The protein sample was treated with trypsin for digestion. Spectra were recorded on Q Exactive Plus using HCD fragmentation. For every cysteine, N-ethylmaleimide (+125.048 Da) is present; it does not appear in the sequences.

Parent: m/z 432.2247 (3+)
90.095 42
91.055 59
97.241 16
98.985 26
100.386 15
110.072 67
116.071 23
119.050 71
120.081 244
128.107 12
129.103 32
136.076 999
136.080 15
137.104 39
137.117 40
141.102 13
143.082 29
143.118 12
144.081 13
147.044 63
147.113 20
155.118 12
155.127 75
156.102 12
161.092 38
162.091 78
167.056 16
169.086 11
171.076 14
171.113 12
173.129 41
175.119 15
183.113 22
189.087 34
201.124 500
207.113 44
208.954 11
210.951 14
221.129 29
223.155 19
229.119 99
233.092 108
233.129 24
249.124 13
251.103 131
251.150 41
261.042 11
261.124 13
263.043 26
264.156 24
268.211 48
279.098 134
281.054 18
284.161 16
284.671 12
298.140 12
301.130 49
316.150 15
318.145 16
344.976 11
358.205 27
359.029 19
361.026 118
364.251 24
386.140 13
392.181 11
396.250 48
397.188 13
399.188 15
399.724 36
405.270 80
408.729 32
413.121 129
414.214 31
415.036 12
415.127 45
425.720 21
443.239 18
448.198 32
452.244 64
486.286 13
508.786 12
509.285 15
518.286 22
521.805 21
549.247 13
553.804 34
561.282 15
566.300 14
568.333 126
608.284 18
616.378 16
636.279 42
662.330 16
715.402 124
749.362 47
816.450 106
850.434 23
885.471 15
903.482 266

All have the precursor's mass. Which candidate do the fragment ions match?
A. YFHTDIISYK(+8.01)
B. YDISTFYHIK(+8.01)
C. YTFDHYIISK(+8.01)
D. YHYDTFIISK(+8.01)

Selected: B, YDISTFYHIK(+8.01).

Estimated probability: 99%
Interpreted peaks: 110.07 (immonium H), 120.08 (immonium F), 136.08 (immonium Y), 137.12 (y1-H2O), 155.13 (y1), 161.09 (int(ST-CO)), 171.08 (int(ST-H2O)), 173.13 (int(IS-CO)), 183.11 (int(IS-H2O)), 189.09 (int(ST)), 201.12 (int(IS)), 221.13 (int(TF-CO)), 223.16 (int(HI-CO)), 229.12 (int(DI)), 249.12 (int(TF)), 251.10 (a2), 251.15 (int(HI)), 268.21 (y2), 279.10 (b2), 284.67 (y4^2), 298.14 (int(DIS-H2O)), 301.13 (int(YH)), 316.15 (int(DIS)), 358.21 (y5^2), 392.18 (b3), 399.72 (y6-H2O^2), 405.27 (y3), 408.73 (y6^2), 414.21 (int(YHI)), 443.24 (y7-H2O^2), 448.20 (int(FYH)), 452.24 (y7^2), 508.79 (y8^2), 509.29 (y8^2 isotope), 549.25 (int(TFYH)), 561.28 (int(FYHI)), 566.30 (y9^2), 568.33 (y4), 715.40 (y5), 816.45 (y6), 885.47 (y7-H2O), 903.48 (y7)